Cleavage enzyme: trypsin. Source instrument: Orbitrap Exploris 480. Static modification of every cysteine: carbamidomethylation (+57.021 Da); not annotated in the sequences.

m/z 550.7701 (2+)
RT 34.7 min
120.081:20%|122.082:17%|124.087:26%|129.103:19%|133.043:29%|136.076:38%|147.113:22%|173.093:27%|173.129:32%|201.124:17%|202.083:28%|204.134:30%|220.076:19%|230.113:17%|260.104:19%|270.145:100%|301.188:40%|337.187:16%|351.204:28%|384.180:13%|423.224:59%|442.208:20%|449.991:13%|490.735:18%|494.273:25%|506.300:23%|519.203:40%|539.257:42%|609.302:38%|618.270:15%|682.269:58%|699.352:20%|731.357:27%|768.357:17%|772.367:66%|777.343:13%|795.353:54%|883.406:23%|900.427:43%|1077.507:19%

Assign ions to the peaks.
imm F at 120.081, imm Y at 136.076, a2 at 173.129, b2 at 201.124, a3 at 301.188, y7-NH3(2+) at 442.208, y4 at 494.273, y5 at 609.302, y6 at 772.367, y7-NH3 at 883.406, y7 at 900.427

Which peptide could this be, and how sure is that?
VTQYDATFR
Posterior probability: 99%

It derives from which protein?
DNA, SC003 (AO090003000412, Q2ULH3, Aspergillus oryzae), residues 165 to 173.

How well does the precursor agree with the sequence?
With a calculated m/z of 550.7722, the error comes to -3.8 ppm.

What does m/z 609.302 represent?
The peak at m/z 609.302 is assigned to y5, which represents the last 5 residues (DATFR), charge 1+.